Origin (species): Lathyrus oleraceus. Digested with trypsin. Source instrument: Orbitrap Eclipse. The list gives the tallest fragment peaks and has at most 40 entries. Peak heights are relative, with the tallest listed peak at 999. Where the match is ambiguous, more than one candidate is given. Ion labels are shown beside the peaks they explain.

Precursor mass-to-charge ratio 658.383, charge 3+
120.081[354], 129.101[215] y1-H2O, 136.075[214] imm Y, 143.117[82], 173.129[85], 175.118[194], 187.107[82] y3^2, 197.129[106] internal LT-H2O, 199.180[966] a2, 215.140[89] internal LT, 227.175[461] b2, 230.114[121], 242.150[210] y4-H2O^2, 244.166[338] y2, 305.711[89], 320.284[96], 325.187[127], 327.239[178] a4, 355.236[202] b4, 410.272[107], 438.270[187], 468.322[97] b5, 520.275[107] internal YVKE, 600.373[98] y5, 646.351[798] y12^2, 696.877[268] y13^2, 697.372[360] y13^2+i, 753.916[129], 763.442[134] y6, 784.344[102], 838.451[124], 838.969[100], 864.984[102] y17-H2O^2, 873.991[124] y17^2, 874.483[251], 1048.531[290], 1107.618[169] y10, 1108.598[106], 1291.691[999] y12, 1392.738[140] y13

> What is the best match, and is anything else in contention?
1. ILAGLLTPSSGTVYVKEPK (99%)

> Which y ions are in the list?
y2, y3, y5, y6, y10, y12, y13 and y17.